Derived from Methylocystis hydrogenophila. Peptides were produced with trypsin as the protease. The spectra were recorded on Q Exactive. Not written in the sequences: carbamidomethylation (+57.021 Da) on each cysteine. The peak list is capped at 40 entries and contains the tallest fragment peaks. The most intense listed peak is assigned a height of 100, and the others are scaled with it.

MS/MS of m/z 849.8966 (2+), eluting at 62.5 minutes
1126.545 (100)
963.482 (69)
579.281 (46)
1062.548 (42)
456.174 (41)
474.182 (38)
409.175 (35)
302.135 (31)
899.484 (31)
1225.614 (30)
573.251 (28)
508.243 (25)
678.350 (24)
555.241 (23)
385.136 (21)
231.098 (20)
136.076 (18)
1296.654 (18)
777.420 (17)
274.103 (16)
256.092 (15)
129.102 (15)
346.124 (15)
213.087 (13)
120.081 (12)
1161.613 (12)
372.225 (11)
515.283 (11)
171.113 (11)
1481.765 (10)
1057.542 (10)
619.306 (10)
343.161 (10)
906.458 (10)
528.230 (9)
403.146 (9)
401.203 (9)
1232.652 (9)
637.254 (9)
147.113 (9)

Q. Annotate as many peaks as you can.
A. 147.11 y1, 409.18 y3, 508.24 y4, 579.28 y5, 678.35 y6, 777.42 y7, 906.46 y8, 963.48 y9, 1126.55 y10, 1225.61 y11, 1296.65 y12, 274.10 b3, 403.15 b4, 474.18 b5, 573.25 b6, 129.10 y1-H2O, 515.28 y5-CH4SO, 899.48 y9-CH4SO, 1062.55 y10-CH4SO, 1161.61 y11-CH4SO, 1232.65 y12-CH4SO, 256.09 b3-H2O, 385.14 b4-H2O, 456.17 b5-H2O, 555.24 b6-H2O, 171.11 AV internal, 213.09 TE-H2O internal, 231.10 TE internal, 302.14 TEA internal, 346.12 DTE internal, 401.20 TEAV internal, 136.08 immonium Y

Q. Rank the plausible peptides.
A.
1. GDTEAVYGEVVAVM[Oxidation]DK: 99%

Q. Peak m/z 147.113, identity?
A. mz=147.113; ion=y1; description=the last residue (K), charge 1+